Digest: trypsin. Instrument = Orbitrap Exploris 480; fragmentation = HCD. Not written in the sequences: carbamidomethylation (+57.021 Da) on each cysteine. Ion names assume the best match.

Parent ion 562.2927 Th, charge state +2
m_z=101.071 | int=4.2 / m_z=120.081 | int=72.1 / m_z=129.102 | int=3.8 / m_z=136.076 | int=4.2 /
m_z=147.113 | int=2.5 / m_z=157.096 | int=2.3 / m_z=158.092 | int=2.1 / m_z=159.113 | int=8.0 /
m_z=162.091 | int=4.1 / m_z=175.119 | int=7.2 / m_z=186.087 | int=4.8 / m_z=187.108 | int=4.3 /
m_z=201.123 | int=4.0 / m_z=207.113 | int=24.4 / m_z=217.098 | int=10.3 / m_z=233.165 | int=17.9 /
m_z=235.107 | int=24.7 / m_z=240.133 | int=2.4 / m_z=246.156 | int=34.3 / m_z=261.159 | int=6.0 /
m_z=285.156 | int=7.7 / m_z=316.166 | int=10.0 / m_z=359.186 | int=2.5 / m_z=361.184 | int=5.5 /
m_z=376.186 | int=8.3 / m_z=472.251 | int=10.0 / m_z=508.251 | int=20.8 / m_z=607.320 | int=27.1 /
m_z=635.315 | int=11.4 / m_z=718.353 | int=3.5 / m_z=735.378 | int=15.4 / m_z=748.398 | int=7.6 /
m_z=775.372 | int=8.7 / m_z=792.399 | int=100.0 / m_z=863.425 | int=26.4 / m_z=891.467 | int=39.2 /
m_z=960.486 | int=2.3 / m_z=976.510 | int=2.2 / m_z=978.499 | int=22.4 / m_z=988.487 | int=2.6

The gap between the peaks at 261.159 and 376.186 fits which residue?
The distance between the peaks is 115.027, which fits the residue mass of aspartate (D), 115.027.

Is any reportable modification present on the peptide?
No, none.

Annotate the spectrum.
175.119  y1 +R
472.251  y4 +PAE
635.315  y5 +Y
748.398  y6 +I
863.425  y7 +D
976.510  y8 +L
261.159  b2 +FL
376.186  b3 +D
158.092  y1-NH3
233.165  a2
120.081  imm. F
136.076  imm. Y

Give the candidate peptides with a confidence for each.
- FLDIYPAER	very strong
Likely co-fragmented peptide: FSVGQVFDAR (2+), giving b2 235.107, y2 246.156, y3 361.184, y4 508.251, y5 607.320, y6 735.378, y7 792.399, y8 891.467, y9 978.499